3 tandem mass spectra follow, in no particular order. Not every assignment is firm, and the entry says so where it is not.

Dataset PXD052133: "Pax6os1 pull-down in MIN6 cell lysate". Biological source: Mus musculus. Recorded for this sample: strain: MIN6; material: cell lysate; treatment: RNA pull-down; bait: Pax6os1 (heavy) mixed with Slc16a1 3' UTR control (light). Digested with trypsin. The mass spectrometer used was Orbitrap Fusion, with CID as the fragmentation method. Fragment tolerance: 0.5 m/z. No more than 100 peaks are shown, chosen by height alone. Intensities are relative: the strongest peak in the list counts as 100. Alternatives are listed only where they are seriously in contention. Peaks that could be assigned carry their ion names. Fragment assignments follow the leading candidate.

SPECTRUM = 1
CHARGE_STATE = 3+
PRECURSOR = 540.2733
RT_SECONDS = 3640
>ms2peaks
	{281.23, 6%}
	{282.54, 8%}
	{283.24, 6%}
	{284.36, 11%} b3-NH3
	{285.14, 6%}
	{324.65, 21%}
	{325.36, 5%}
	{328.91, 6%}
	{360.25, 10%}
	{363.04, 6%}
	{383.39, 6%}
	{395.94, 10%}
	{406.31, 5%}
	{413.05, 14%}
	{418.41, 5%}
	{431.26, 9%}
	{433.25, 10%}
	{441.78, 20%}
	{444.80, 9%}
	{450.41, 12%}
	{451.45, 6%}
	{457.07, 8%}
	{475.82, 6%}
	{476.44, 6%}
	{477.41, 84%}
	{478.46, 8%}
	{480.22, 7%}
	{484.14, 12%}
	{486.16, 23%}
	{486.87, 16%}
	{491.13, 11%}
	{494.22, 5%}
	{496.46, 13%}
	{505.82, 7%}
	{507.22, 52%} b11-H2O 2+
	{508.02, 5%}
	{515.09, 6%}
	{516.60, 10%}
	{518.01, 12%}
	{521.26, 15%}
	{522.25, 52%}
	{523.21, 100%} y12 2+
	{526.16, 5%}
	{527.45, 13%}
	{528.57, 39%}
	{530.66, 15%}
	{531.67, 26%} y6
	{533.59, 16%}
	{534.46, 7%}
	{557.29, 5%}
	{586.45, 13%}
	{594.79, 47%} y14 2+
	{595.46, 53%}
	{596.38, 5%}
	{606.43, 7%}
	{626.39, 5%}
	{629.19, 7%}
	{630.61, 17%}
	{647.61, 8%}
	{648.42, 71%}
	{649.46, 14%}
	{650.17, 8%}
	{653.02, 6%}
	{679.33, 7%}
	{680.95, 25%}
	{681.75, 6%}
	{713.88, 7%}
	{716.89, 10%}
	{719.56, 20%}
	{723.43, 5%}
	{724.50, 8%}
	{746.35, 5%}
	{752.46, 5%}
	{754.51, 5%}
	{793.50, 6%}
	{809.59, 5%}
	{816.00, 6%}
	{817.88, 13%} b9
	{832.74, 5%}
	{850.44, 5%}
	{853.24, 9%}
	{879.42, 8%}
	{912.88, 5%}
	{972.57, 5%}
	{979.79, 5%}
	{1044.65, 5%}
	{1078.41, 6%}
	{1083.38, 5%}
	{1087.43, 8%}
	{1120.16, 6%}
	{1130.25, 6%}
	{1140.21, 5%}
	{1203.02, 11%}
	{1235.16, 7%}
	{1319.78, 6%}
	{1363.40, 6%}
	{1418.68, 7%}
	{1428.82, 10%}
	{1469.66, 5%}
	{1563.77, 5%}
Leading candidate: KATEGSGSVRGGGGGNAR selected as M+1
Match confidence: 90%
Molecular formula: C62H108N26O25; Calculated monoisotopic mass: 1616.7979 Da; Cleavages seen: 4 of 17; Protein: E3 UFM1-protein ligase 1 (Ufl1, Q8CCJ3); Stretches of unproven order: K1-E4, G5-S6, G7-V9, R10-G12, G13-R18

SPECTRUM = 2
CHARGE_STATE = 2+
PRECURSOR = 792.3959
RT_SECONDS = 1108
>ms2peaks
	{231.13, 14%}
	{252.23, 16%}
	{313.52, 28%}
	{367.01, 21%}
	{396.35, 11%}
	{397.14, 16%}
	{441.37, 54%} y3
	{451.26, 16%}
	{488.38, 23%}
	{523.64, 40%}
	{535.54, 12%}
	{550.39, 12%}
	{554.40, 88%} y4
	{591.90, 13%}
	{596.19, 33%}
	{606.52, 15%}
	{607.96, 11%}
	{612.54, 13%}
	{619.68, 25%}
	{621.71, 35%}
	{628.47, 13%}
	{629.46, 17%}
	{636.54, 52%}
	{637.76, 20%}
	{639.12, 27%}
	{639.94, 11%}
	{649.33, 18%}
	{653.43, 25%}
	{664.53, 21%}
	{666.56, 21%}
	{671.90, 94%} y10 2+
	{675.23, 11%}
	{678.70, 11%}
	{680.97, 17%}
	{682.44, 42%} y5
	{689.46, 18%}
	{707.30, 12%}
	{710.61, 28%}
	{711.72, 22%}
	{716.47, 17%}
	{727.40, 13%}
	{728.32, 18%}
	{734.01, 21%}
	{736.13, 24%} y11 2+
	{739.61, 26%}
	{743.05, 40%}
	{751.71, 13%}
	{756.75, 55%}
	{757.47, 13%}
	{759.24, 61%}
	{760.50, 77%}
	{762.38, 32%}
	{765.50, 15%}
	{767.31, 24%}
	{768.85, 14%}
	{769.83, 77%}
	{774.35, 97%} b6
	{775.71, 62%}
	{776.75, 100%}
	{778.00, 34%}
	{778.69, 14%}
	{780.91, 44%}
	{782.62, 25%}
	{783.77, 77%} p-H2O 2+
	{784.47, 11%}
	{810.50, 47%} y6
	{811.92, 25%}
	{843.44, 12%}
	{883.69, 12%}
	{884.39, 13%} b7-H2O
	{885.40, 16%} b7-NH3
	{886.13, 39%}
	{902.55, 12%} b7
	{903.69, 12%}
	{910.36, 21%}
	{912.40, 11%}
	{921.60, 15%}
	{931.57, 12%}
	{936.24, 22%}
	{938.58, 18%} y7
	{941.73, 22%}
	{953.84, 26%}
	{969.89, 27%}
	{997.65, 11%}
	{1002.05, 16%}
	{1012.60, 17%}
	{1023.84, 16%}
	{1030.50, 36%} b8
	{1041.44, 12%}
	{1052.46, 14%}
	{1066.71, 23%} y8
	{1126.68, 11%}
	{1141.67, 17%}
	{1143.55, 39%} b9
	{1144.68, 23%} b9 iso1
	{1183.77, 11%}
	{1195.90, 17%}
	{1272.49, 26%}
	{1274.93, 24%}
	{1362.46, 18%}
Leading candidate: LQM(+15.99)EQQQQLQQR(+10.01)
Match confidence: 99%
Molecular formula: C57[13C]6H108N18[15N]4O23S; Calculated monoisotopic mass: 1582.7761 Da; Cleavages seen: 8 of 11; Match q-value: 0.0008; Protein: Mitochondrial import receptor subunit TOM22 homolog (Tomm22, Q9CPQ3); Stretches of unproven order: M3-E4, Q10-R12

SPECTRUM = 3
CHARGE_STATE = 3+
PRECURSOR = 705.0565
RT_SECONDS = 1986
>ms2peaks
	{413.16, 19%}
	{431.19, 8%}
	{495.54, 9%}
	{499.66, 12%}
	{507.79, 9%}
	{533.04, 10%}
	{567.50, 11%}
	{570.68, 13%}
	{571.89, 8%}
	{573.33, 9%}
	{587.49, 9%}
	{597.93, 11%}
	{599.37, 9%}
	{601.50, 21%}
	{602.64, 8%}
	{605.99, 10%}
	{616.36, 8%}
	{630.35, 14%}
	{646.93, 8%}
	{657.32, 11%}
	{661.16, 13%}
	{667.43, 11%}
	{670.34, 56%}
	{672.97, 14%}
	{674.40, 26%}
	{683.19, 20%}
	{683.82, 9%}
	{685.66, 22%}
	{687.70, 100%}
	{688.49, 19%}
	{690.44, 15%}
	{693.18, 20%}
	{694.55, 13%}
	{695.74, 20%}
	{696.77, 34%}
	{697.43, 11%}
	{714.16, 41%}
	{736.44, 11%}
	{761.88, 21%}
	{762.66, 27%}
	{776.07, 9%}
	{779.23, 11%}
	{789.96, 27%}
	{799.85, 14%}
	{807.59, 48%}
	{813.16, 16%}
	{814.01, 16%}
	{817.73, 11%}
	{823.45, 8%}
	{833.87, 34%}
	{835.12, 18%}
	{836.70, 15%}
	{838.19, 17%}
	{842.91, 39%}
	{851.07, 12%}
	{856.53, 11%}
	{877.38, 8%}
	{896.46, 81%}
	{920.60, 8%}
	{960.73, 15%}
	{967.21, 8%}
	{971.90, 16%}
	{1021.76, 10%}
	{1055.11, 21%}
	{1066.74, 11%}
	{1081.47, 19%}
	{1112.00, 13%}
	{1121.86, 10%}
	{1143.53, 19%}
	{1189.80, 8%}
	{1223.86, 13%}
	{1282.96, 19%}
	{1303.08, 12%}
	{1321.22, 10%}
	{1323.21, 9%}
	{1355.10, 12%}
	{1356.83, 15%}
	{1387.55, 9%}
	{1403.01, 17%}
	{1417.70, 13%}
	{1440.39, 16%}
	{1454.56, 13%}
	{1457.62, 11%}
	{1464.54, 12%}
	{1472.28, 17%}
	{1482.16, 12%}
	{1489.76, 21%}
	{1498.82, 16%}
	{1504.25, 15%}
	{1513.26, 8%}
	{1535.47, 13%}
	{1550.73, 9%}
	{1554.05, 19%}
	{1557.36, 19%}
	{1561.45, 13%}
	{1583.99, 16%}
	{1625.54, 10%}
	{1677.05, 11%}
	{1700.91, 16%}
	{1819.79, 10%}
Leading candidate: no peptide assigned